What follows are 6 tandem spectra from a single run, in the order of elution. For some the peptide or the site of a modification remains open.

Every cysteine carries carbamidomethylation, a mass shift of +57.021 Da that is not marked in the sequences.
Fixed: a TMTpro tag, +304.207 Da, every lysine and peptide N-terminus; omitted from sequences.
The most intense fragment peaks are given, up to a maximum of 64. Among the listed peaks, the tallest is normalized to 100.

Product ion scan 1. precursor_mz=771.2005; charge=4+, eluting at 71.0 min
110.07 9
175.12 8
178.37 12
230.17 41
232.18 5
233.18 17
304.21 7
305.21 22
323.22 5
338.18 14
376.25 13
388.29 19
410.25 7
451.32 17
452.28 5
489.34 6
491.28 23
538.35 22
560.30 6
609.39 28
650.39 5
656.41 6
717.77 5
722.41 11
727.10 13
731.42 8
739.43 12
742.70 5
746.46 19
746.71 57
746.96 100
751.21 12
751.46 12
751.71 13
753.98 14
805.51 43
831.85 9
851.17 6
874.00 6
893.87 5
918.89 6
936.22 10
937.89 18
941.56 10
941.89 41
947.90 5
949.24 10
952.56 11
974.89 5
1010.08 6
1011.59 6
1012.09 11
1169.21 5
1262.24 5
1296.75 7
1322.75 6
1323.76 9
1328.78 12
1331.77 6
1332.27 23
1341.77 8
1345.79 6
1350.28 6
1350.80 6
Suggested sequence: ADS[+79.9663]RESLKPATKPVASK
Assignment confidence: likely, 80%
Alternative assignments: ADSRES[+79.9663]LKPATKPVASK - unlikely, 15%
Peak assignments, taking the likeliest candidate:
110.07 9 ?
175.12 8 ?
178.37 12 ?
230.17 41 ?
232.18 5 ?
233.18 17 ?
304.21 7 ?
305.21 22 tag ion
323.22 5 ?
338.18 14 ?
376.25 13 b1+
388.29 19 ?
410.25 7 ?
451.32 17 y1+
452.28 5 ?
489.34 6 ?
491.28 23 b2+
538.35 22 y2+
560.30 6 b3-H3PO4+
609.39 28 y3+
650.39 5 ?
656.41 6 ?
717.77 5 ?
722.41 11 ?
727.10 13 ?
731.42 8 ?
739.43 12 b8-H3PO4++
742.70 5 ?
746.46 19 ?
746.71 57 precursor-H3PO4++++
746.96 100 precursor-H3PO4++++ M+1
751.21 12 ?
751.46 12 ?
751.71 13 ?
753.98 14 y9++
805.51 43 y5+
831.85 9 ?
851.17 6 ?
874.00 6 b11-H3PO4++
893.87 5 ?
918.89 6 ?
936.22 10 ?
937.89 18 ?
941.56 10 ?
941.89 41 ?
947.90 5 ?
949.24 10 ?
952.56 11 ?
974.89 5 ?
1010.08 6 ?
1011.59 6 ?
1012.09 11 ?
1169.21 5 ?
1262.24 5 ?
1296.75 7 ?
1322.75 6 ?
1323.76 9 ?
1328.78 12 ?
1331.77 6 ?
1332.27 23 ?
1341.77 8 ?
1345.79 6 ?
1350.28 6 ?
1350.80 6 ?

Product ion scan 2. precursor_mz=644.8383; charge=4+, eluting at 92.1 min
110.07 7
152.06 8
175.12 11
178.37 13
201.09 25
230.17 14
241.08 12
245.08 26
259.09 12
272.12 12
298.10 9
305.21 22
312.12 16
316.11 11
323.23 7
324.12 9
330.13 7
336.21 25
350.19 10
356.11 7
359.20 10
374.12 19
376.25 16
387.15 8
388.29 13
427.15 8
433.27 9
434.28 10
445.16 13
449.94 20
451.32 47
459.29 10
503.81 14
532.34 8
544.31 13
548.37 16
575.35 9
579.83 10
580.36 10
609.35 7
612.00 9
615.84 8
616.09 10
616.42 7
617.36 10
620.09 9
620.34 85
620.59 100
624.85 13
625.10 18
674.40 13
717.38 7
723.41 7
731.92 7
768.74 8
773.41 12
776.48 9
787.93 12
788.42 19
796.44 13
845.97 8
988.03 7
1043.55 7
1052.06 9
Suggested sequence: AQS[+79.9663]SGAVEDILDRENKR
Assignment confidence: possible, 60%
Alternative assignments: AQSS[+79.9663]GAVEDILDRENKR - possible, 40%
Peak assignments, taking the likeliest candidate:
110.07 7 ?
152.06 8 ?
175.12 11 y1+
178.37 13 ?
201.09 25 ?
230.17 14 ?
241.08 12 ?
245.08 26 ?
259.09 12 ?
272.12 12 ?
298.10 9 ?
305.21 22 tag ion
312.12 16 ?
316.11 11 ?
323.23 7 ?
324.12 9 ?
330.13 7 ?
336.21 25 y5+++
350.19 10 ?
356.11 7 ?
359.20 10 ?
374.12 19 ?
376.25 16 b1+
387.15 8 ?
388.29 13 ?
427.15 8 ?
433.27 9 ?
434.28 10 ?
445.16 13 ?
449.94 20 y8+++
451.32 47 ?
459.29 10 ?
503.81 14 y5++
532.34 8 ?
544.31 13 ?
548.37 16 ?
575.35 9 ?
579.83 10 ?
580.36 10 ?
609.35 7 y7-NH3++
612.00 9 ?
615.84 8 ?
616.09 10 ?
616.42 7 ?
617.36 10 ?
620.09 9 ?
620.34 85 precursor-H3PO4++++
620.59 100 precursor-H3PO4++++ M+1
624.85 13 ?
625.10 18 ?
674.40 13 y8++
717.38 7 b5-H3PO4+
723.41 7 y9-NH3++
731.92 7 y9++
768.74 8 ?
773.41 12 ?
776.48 9 ?
787.93 12 y10-NH3++
788.42 19 b6-H3PO4+
796.44 13 y10++
845.97 8 y11++
988.03 7 y15-H3PO4++
1043.55 7 ?
1052.06 9 y16-H3PO4++

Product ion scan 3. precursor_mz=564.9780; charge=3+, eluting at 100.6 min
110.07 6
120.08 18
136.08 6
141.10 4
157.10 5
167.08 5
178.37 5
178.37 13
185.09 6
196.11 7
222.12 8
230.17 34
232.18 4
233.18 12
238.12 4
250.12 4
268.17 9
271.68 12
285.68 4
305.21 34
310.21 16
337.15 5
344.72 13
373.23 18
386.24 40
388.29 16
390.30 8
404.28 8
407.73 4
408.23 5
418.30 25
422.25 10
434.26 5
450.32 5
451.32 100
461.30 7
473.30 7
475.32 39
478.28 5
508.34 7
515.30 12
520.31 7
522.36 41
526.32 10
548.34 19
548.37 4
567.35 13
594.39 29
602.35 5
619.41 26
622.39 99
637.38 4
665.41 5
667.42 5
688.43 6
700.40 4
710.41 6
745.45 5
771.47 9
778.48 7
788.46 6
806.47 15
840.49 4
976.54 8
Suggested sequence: IGFPSTS[+79.9663]PAK
Assignment confidence: confident, 98%
Backbone bonds with an ion: 7 of 9; Residues whose order the peaks leave open: P4-S5, T6-S7
Peak assignments:
110.07 6 ?
120.08 18 imm. F
136.08 6 ?
141.10 4 ?
157.10 5 int PS-CO
167.08 5 int PS-H2O
178.37 5 ?
178.37 13 ?
185.09 6 int PS
196.11 7 ?
222.12 8 ?
230.17 34 ?
232.18 4 ?
233.18 12 ?
238.12 4 ?
250.12 4 ?
268.17 9 ?
271.68 12 ?
285.68 4 ?
305.21 34 tag ion
310.21 16 y3++
337.15 5 ?
344.72 13 y4-H3PO4++
373.23 18 ?
386.24 40 ?
388.29 16 ?
390.30 8 a1+
404.28 8 ?
407.73 4 ?
408.23 5 ?
418.30 25 b1+
422.25 10 ?
434.26 5 ?
450.32 5 ?
451.32 100 y1+
461.30 7 ?
473.30 7 ?
475.32 39 b2+
478.28 5 ?
508.34 7 ?
515.30 12 ?
520.31 7 ?
522.36 41 y2+
526.32 10 ?
548.34 19 ?
548.37 4 ?
567.35 13 ?
594.39 29 a3+
602.35 5 ?
619.41 26 y3+
622.39 99 b3+
637.38 4 ?
665.41 5 ?
667.42 5 ?
688.43 6 y4-H3PO4+
700.40 4 ?
710.41 6 ?
745.45 5 ?
771.47 9 ?
778.48 7 a5+
788.46 6 b5-H2O+
806.47 15 b5+
840.49 4 ?
976.54 8 b7-H3PO4+

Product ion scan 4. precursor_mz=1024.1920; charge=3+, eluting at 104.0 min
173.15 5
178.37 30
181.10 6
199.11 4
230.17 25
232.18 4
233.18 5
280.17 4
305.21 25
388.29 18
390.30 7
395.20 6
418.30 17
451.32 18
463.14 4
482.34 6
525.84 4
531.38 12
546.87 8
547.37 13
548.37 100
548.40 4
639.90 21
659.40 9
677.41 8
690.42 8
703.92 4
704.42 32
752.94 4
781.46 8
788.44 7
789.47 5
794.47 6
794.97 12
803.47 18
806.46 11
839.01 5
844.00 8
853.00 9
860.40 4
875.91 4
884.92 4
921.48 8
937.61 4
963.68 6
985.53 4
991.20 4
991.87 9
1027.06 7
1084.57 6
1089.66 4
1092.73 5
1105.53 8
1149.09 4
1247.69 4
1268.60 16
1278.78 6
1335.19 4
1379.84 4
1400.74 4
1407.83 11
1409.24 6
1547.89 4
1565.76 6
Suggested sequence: LLKEGEEPTVYS[+79.9663]DDEEPK
Assignment confidence: confident, 98%
Backbone bonds with an ion: 14 of 17; Residues whose order the peaks leave open: G5-E6, Y11-D13
Peak assignments:
173.15 5 ?
178.37 30 ?
181.10 6 int PT-H2O
199.11 4 int PT
230.17 25 ?
232.18 4 ?
233.18 5 ?
280.17 4 ?
305.21 25 tag ion
388.29 18 ?
390.30 7 a1+
395.20 6 ?
418.30 17 b1+
451.32 18 y1+
463.14 4 ?
482.34 6 b3++
525.84 4 ?
531.38 12 b2+
546.87 8 b4++
547.37 13 ?
548.37 100 y2+
548.40 4 ?
639.90 21 b6++
659.40 9 y3-H2O+
677.41 8 y3+
690.42 8 ?
703.92 4 ?
704.42 32 b7++
752.94 4 b8++
781.46 8 ?
788.44 7 y4-H2O+
789.47 5 ?
794.47 6 b9-H2O++
794.97 12 ?
803.47 18 b9++
806.46 11 y4+
839.01 5 ?
844.00 8 b10-H2O++
853.00 9 b10++
860.40 4 ?
875.91 4 ?
884.92 4 ?
921.48 8 y5+
937.61 4 ?
963.68 6 b3+
985.53 4 ?
991.20 4 ?
991.87 9 ?
1027.06 7 ?
1084.57 6 ?
1089.66 4 ?
1092.73 5 b4+
1105.53 8 y7-H3PO4+
1149.09 4 ?
1247.69 4 ?
1268.60 16 y8-H3PO4+
1278.78 6 b6+
1335.19 4 ?
1379.84 4 a7+
1400.74 4 ?
1407.83 11 b7+
1409.24 6 ?
1547.89 4 ?
1565.76 6 y11-H3PO4+

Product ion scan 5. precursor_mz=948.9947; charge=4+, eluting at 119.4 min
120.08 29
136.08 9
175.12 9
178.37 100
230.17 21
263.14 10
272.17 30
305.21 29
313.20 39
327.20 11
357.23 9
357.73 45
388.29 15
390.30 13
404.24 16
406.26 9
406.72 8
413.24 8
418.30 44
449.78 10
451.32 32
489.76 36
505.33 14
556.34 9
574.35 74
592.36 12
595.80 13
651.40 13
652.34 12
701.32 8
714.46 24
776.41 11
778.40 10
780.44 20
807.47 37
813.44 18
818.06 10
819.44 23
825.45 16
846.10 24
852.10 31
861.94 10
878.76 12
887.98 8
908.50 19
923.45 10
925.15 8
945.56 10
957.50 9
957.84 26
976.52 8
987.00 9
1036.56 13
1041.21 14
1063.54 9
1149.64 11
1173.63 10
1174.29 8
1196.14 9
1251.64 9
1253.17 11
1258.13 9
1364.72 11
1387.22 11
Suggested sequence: ISS[+79.9663]PPGPPGDLEDEEGLKHLQQEAEK
Assignment confidence: confident, 98%
Backbone bonds with an ion: 13 of 25; Residues whose order the peaks leave open: P8-L11, E12-H19, A24-E25
Peak assignments:
120.08 29 ?
136.08 9 ?
175.12 9 ?
178.37 100 ?
230.17 21 ?
263.14 10 ?
272.17 30 ?
305.21 29 tag ion
313.20 39 ?
327.20 11 ?
357.23 9 ?
357.73 45 ?
388.29 15 ?
390.30 13 a1+
404.24 16 ?
406.26 9 ?
406.72 8 ?
413.24 8 ?
418.30 44 b1+
449.78 10 ?
451.32 32 y1+
489.76 36 ?
505.33 14 b2+
556.34 9 ?
574.35 74 b3-H3PO4+
592.36 12 ?
595.80 13 ?
651.40 13 y3+
652.34 12 ?
701.32 8 ?
714.46 24 ?
776.41 11 ?
778.40 10 ?
780.44 20 y4+
807.47 37 ?
813.44 18 ?
818.06 10 ?
819.44 23 ?
825.45 16 ?
846.10 24 ?
852.10 31 ?
861.94 10 ?
878.76 12 ?
887.98 8 ?
908.50 19 y5+
923.45 10 b6+
925.15 8 y19+++
945.56 10 ?
957.50 9 y20+++
957.84 26 y20+++ M+1
976.52 8 y21+++
987.00 9 ?
1036.56 13 y6+
1041.21 14 y23+++
1063.54 9 ?
1149.64 11 y7+
1173.63 10 ?
1174.29 8 ?
1196.14 9 y15++
1251.64 9 ?
1253.17 11 ?
1258.13 9 ?
1364.72 11 ?
1387.22 11 y19++

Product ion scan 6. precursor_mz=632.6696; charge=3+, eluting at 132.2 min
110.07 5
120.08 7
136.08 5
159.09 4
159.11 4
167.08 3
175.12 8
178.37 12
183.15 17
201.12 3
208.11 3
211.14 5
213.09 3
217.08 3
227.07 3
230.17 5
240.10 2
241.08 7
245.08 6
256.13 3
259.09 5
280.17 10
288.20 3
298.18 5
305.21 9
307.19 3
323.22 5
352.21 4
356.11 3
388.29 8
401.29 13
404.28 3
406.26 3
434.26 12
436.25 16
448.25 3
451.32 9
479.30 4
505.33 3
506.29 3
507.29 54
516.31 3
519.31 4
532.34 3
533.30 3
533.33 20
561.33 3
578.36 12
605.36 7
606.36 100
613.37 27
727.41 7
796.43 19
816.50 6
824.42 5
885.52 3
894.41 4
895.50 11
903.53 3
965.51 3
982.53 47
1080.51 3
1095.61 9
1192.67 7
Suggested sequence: MAVPISVS[+79.9663]NPDLLR
Assignment confidence: confident, 99%
Backbone bonds with an ion: 12 of 13; Residues whose order the peaks leave open: P4-I5
Peak assignments:
110.07 5 ?
120.08 7 ?
136.08 5 ?
159.09 4 ?
159.11 4 ?
167.08 3 ?
175.12 8 y1+
178.37 12 ?
183.15 17 int PI-CO
201.12 3 int IS
208.11 3 ?
211.14 5 int PI
213.09 3 int PD
217.08 3 ?
227.07 3 ?
230.17 5 ?
240.10 2 ?
241.08 7 ?
245.08 6 ?
256.13 3 ?
259.09 5 ?
280.17 10 int PIS-H2O
288.20 3 y2+
298.18 5 int PIS
305.21 9 tag ion
307.19 3 y5++
323.22 5 ?
352.21 4 ?
356.11 3 ?
388.29 8 ?
401.29 13 y3+
404.28 3 ?
406.26 3 ?
434.26 12 ?
436.25 16 b1+
448.25 3 y8-H3PO4++
451.32 9 ?
479.30 4 a2+
505.33 3 ?
506.29 3 ?
507.29 54 b2+
516.31 3 y4+
519.31 4 ?
532.34 3 ?
533.30 3 ?
533.33 20 ?
561.33 3 ?
578.36 12 a3+
605.36 7 ?
606.36 100 b3+
613.37 27 y5+
727.41 7 y6+
796.43 19 y7-H3PO4+
816.50 6 b5+
824.42 5 ?
885.52 3 b6-H2O+
894.41 4 y7+
895.50 11 y8-H3PO4+
903.53 3 b6+
965.51 3 ?
982.53 47 y9-H3PO4+
1080.51 3 y9+
1095.61 9 y10-H3PO4+
1192.67 7 y11-H3PO4+

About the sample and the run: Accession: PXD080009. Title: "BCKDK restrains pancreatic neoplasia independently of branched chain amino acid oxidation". The sample originates from Mus musculus. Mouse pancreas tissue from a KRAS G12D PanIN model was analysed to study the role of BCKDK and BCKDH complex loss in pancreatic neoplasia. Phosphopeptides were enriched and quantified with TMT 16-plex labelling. Sample details: material: pancreas tissue; extract: phosphopeptide enrichment (Fe-NTA). Cleaved with trypsin. The fragmentation method was HCD, and the measurements were made on Orbitrap Fusion Lumos.